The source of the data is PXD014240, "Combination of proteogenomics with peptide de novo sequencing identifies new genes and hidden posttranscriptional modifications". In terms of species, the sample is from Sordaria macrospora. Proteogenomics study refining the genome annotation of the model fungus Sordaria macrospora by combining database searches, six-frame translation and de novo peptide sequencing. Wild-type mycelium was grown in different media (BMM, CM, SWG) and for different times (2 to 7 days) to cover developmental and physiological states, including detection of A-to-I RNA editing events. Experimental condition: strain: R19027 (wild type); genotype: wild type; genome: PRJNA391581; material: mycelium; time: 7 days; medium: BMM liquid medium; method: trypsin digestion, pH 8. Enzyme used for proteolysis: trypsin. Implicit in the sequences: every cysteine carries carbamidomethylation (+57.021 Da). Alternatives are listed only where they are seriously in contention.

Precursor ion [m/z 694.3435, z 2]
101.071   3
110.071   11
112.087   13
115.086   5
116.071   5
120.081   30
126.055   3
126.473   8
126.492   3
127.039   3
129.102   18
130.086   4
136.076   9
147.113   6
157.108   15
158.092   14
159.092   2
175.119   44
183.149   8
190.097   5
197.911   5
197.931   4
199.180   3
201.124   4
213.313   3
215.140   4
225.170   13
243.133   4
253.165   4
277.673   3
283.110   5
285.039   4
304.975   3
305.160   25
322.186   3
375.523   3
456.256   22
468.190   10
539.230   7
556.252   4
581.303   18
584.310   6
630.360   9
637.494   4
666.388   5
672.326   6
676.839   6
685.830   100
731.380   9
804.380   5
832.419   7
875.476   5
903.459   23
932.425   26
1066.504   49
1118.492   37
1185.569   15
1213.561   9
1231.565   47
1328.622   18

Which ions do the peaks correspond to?
m/z 175.119: y1+ +R
m/z 322.186: y2+ +F
m/z 556.252: y4+ +AM(diox)
m/z 804.380: y6+ +FT
m/z 932.425: y7+ +Q
m/z 1118.492: y9+ +GE
m/z 1231.565: y10+ +I
m/z 456.256: b4+
m/z 584.310: b5+ +Q
m/z 731.380: b6+ +F
m/z 832.419: b7+ +T
m/z 903.459: b8+ +A
m/z 1066.504: b9+ +M(diox)
m/z 1213.561: b10+ +F
m/z 157.108: y1-H2O+
m/z 158.092: y1-NH3+
m/z 305.160: y2-NH3+
m/z 468.190: y3-NH3+
m/z 539.230: y4-NH3+
m/z 253.165: b2-NH3+
m/z 1185.569: a10+
m/z 685.830: precursor-NH3++
m/z 101.071: imm Q
m/z 112.087: imm R-NH3
m/z 120.081: imm F

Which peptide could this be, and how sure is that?
RIGEQFTAM(diox)FR
Assignment confidence: 90%

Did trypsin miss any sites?
Missed cleavage count: 1; located after R1.